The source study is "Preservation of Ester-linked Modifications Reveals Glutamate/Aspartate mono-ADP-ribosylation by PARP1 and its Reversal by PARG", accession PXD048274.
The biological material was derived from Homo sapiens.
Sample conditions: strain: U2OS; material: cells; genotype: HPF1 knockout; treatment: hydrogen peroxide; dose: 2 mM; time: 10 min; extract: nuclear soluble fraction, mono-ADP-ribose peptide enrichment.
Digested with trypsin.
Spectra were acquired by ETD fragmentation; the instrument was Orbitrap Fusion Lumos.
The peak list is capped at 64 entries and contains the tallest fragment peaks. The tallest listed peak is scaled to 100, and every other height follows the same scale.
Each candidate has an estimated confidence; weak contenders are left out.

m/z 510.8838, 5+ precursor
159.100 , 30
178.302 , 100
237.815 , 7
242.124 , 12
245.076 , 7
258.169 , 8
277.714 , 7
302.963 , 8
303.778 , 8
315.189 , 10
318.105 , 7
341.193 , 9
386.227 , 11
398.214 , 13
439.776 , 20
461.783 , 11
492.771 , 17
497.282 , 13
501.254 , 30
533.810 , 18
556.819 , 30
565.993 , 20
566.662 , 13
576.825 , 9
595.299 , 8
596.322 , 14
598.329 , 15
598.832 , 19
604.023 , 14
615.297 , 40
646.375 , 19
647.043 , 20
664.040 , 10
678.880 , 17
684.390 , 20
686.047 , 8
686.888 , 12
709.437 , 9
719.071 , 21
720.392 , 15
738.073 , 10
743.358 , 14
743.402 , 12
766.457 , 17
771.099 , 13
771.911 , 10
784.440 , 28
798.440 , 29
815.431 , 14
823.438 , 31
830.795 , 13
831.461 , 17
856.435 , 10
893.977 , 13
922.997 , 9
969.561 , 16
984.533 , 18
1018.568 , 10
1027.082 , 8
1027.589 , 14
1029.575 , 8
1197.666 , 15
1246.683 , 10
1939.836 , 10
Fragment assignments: z1+ +R = 159.100; z2+ +V = 258.169; z3+ +G = 315.189; z4+ +A = 386.227; z5+ +D = 501.254; z6+ +N = 615.297; z7+ +Q = 743.358; z8+ +I = 856.435; z9+ +K = 984.533; z9++ = 492.771; z10++ +K = 556.819; z12++ +MI = 678.880; z13++ +E = 743.402; z14++ +G = 771.911; z15++ +S = 815.431; c2+ +HS = 242.124; c3+ +V = 341.193; c4+ +G = 398.214; c5+ +V = 497.282; c7+ +VI = 709.437; c8+ +G = 766.457; c9++ +R = 461.783; c11++ +SG = 533.810; c12++ +E = 598.329; c14++ +MI = 720.392; c15++ +K = 784.440; c16+++ +K = 565.993; c18+++ +IQ = 646.375; c19+++ +N = 684.390; c23+++ = 798.440; c12++ isotope = 598.832
Proposed sequence: HSVGVVIGRSGEMIKKIQNDAGVR 99%
Mods: none
Share of listed intensity explained: 52%
From protein: Far upstream element-binding protein 2 (KHSRP, Q92945)
Neutral mass: 2549.383 Da
Residues the ladder does not order: H1-S2, V6-I7, M13-I14